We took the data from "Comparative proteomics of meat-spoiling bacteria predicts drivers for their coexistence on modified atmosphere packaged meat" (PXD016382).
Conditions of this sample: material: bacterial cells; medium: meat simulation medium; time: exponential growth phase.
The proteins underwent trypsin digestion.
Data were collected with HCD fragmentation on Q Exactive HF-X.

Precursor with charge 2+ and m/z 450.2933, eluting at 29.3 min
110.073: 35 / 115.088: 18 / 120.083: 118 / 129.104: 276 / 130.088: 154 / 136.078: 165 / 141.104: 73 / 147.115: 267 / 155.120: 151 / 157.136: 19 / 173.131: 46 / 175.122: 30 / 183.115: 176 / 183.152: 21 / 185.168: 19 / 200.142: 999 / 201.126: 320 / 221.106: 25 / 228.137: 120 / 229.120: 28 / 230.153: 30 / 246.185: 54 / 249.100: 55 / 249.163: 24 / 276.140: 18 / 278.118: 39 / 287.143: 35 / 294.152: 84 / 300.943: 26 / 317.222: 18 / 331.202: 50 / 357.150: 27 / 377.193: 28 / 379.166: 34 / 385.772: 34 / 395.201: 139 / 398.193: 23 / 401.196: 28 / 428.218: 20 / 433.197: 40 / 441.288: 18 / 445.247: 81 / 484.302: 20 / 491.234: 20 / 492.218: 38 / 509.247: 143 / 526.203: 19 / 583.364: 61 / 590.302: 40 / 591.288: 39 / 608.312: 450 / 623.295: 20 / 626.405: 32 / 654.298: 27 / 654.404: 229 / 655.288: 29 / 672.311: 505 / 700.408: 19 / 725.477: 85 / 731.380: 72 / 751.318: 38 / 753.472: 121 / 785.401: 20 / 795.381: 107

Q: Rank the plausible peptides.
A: {"ERVVVAVK": 0.95}

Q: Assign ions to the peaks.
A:
129.10	y1-H2O
147.12	y1
654.40	b6
130.09	y1-NH3
753.47	b7
725.48	a7
583.36	b5
246.19	y2
385.77	y7^2
626.41	a6
317.22	y3
441.29	prec-H2O^2
Apparently also in the isolation window: NIYNTM[Oxidation]K, charge 2, m/z 450.22; its peaks: b2 228.14, y2 294.15, y3 395.20, y4 509.25, y5 672.31, y6 785.40